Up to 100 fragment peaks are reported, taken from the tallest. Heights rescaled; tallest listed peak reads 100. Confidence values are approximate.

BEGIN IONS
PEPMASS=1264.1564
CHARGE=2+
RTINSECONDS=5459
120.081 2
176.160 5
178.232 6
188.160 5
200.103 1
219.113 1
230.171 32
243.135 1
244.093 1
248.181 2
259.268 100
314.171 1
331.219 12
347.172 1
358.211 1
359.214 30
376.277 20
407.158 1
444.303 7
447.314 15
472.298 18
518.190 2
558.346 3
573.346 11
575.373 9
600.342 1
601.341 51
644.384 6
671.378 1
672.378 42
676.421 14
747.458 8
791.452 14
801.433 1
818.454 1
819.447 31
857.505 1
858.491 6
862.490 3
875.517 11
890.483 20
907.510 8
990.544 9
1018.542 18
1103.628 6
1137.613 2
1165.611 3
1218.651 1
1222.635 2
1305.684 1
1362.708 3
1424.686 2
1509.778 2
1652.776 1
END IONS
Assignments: {"y1": 376.277, "y2": 447.314, "y3": 575.373, "y4": 676.421, "y5": 747.458, "y6": 875.517, "y7": 990.544, "y8": 1103.628, "y9": 1218.651, "y10": 1305.684, "y11": 1362.708, "y12": 1509.778, "b1": 359.214, "b2": 472.298, "b3": 601.341, "b4": 672.378, "b5": 819.447, "b6": 890.483, "b7": 1018.542, "b8": 1165.611, "b9": 1222.635, "b11": 1424.686, "y3-NH3": 558.346, "y6-H2O": 857.505, "y6-NH3": 858.491, "b5-H2O": 801.433, "a1": 331.219, "a2": 444.303, "a3": 573.346, "a4": 644.384, "a5": 791.452, "a6": 862.490, "a8": 1137.613, "internal AQ": 200.103, "internal AF": 219.113, "internal LE": 243.135, "internal DQ": 244.093, "internal LEA": 314.171, "internal FAQ": 347.172, "internal FGSD": 407.158, "F immonium": 120.081, "tag ion": 230.171}
Sequence: (tmt)-ELEAFAQFGSDLDQATQAK(tmt)
ID confidence: very strong
Chemical formula: C106[13C]8H177N25[15N]2O37 | Calculated mass: 2526.3008 Da | Bonds covered: 18 of 18 | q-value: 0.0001 | Protein match: ATP synthase subunit alpha (atpA, P37808) | Location: 391-409 | Taxon: Bacillus subtilis | Order not shown by the fragments: none

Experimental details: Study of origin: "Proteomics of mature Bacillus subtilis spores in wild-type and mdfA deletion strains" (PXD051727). The sample material stems from Bacillus subtilis PY79. Sample conditions: strain: PY79; material: mature spores; extract: high pH reversed-phase peptide fraction; fraction: 4. The enzyme used for digestion was trypsin. Acquired on Orbitrap Fusion.